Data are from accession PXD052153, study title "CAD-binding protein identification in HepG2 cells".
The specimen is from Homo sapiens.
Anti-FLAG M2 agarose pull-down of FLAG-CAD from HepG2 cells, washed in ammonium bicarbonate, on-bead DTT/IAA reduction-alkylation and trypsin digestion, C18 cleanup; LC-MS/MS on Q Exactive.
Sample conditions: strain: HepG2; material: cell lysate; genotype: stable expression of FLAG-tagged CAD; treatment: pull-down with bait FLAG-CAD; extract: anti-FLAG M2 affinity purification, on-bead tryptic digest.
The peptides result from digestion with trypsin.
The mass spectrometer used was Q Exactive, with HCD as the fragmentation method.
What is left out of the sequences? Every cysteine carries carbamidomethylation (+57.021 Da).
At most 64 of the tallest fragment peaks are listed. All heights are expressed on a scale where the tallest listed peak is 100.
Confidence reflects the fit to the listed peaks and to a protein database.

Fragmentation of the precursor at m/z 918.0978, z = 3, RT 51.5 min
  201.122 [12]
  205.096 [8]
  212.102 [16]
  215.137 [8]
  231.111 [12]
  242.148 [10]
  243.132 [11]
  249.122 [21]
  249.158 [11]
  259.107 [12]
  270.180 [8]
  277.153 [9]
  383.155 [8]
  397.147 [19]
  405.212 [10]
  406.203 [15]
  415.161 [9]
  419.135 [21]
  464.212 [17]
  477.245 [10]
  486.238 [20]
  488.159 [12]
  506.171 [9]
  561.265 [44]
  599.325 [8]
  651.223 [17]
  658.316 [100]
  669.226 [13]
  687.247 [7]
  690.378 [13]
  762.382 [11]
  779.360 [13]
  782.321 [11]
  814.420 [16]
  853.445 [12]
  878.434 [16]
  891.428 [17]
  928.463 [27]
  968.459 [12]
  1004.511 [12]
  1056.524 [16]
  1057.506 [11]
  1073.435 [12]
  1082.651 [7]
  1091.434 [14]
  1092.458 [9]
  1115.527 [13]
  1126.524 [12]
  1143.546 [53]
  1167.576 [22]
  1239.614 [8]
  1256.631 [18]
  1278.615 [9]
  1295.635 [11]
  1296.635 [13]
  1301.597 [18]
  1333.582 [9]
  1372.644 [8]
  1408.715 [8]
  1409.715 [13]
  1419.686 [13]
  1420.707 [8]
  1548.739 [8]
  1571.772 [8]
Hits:
1) EFCSYLQYLEYLSQNRPPPNAY, secure
Modifications: only the fixed ones; Formula: C126H178N30O38S; Calculated monoisotopic mass: 2751.2639 Da; Precursor mass error: +2.8 ppm; Matched intensity: 62%; Bond coverage: 12 of 21; Protein match: Protein arginine N-methyltransferase 5 (PRMT5, O14744); Protein positions: 276-297; Order taken from the database: E1-Y5, L6-Y8, P19-Y22
Fragment matches: 658.316 [y6] | 1143.546 [y10] | 561.265 [y5] | 928.463 [y8] | 249.122 [a2] | 419.135 [b3-H2O] | 486.238 [internal-SQNR] | 1256.631 [y11] | 464.212 [y4] | 814.420 [y7] | 1056.524 [y9] | 212.102 [internal-PN] | 1091.434 [b8] | 669.226 [b5-H2O] | 1419.686 [y12] | 1126.524 [y10-NH3] | 968.459 [y16-NH3++] | 201.122 [internal-LS] | 259.107 [b2-H2O] | 1073.435 [b8-H2O] | 249.158 [internal-YL-CO] | 243.132 [internal-LE] | 782.321 [b6-H2O] | 477.245 [internal-PPPNA] | 405.212 [internal-YLQ] | 242.148 [internal-LQ] | 1333.582 [b10] | 277.153 [internal-YL] | 506.171 [b4-H2O] | 1239.614 [y11-NH3] | 1548.739 [y13] | 215.137 [internal-LE-CO] | 687.247 [b5]